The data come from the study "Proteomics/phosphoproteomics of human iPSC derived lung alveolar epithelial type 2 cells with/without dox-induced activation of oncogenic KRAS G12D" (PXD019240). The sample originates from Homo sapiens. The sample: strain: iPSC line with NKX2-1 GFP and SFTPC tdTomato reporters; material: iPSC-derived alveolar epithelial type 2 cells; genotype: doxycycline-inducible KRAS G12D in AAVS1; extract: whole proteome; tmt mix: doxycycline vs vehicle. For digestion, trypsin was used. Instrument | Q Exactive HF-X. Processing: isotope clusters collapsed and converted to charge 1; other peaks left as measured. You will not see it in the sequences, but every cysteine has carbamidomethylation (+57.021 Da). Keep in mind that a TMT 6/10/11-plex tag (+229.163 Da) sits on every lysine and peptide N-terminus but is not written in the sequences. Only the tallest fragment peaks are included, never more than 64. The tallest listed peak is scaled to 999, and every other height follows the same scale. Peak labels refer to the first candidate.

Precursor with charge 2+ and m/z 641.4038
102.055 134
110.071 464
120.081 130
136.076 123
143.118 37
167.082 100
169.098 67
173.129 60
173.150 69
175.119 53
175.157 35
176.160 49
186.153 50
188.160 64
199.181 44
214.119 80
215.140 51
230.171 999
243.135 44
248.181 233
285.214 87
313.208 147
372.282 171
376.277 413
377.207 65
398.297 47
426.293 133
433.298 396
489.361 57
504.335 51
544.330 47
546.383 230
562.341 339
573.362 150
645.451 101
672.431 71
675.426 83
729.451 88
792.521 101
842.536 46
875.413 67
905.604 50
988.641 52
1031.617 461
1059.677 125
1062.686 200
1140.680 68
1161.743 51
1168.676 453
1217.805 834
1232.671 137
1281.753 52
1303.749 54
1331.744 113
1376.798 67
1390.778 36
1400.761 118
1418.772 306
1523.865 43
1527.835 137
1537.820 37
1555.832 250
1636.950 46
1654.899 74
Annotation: 376.277 = y1, 489.361 = y2, 546.383 = y3, 645.451 = y4, 792.521 = y5, 905.604 = y6, 377.207 = b1, 426.293 = b2-CH4SO, 573.362 = b3-CH4SO, 672.431 = b4-CH4SO, 729.451 = b5-CH4SO, 842.536 = b6-CH4SO, 120.081 = Imm-F, 230.171 = cleaved tag
Likeliest peptide: M(ox)IFVGIK 0.90
Mods: oxidation on M1
Formula: C55[13C]8H106N10[15N]2O13S
Precursor mass error: -0.1 ppm
Explained intensity: 28%
Cleavages seen: 6 of 6
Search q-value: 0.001
Protein: Cytochrome c (CYCS, P99999)
Protein's organism: Homo sapiens
Observed mass: 1280.793 Da